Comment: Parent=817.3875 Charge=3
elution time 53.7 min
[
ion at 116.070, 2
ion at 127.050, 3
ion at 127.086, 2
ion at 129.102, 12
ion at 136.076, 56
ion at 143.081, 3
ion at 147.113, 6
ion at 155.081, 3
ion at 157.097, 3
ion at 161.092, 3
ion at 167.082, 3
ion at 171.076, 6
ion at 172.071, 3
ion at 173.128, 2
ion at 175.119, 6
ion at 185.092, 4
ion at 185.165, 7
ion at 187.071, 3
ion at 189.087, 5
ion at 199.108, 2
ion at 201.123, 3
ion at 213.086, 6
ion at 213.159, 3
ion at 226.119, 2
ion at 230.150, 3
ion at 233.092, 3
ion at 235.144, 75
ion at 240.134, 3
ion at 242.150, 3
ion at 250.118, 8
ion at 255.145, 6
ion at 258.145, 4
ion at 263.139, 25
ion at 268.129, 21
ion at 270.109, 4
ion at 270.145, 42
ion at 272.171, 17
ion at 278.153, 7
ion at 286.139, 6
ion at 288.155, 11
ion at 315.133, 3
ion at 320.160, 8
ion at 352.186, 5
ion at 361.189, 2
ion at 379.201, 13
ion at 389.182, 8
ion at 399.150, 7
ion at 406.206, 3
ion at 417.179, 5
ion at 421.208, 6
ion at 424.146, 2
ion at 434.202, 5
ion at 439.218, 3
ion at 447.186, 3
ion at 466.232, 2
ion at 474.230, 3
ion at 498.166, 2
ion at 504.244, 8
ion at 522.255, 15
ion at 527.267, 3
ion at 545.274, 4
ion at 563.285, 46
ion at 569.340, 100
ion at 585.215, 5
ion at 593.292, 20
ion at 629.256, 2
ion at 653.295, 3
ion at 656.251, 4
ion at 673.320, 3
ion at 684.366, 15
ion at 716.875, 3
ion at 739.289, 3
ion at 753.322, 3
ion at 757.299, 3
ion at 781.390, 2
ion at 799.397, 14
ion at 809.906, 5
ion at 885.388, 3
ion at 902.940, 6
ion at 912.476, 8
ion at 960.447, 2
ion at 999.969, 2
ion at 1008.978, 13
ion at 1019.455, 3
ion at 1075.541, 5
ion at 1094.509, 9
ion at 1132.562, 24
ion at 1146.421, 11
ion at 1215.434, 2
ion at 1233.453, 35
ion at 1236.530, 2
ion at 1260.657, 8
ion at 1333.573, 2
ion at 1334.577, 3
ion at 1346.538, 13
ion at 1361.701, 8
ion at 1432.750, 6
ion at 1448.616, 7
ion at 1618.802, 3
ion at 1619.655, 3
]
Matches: {"YVGNPDGEGEATKGYLDDPTVPR": "very strong, 99%"}
Monoisotopic mass: 2449.1397 Da
Error: +0.4 ppm
Matched intensity: 55%
Backbone bonds with an ion: 18 of 22
Protein: Glucose-6-phosphate 1-dehydrogenase (G6PD, P11413)
Protein's organism: Homo sapiens
Order taken from the database: Y1-V2, G7-E8, P19-V21
Fragment ions: 175.119 y1; 272.171 y2; 569.340 y5; 684.366 y6; 799.397 y7; 912.476 y8; 1075.541 y9; 1132.562 y10; 1260.657 y11; 1361.701 y12; 1432.750 y13; 716.875 y13 2+; 781.390 y14 2+; 1618.802 y15; 809.906 y15 2+; 902.940 y17 2+; 960.447 y18 2+; 1008.978 y19 2+; 1094.509 y21 2+; 263.139 b2; 320.160 b3; 434.202 b4; 255.145 y2-NH3; 999.969 y19-H2O 2+; 417.179 b4-NH3; 629.256 b6-NH3; 235.144 a2; 406.206 a4; 129.102 internal VG-CO; 157.097 internal VG; 172.071 internal GN; 173.128 internal TV-CO; 185.092 internal PD-CO; 187.071 internal GE; 199.108 internal PT; 201.123 internal TV; 213.086 internal PD; 230.150 internal TK; 270.109 internal PDG; 399.150 internal PDGE; 585.215 internal PDGEGE; 136.076 Imm-Y

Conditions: Sample from Homo sapiens. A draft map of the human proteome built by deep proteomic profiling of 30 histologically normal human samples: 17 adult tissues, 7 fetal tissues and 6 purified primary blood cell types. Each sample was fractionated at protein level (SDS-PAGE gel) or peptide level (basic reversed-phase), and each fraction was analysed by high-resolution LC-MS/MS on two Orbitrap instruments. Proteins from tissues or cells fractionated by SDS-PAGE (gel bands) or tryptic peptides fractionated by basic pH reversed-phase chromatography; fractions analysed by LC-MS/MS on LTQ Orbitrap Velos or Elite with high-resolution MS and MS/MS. Conditions of this sample: clinical group: histologically normal; time: adult; material: gallbladder; extract: basic reversed-phase peptide fractionation; method: basic reversed-phase fractionation, LTQ Orbitrap Elite; fraction: 23. These are HCD spectra.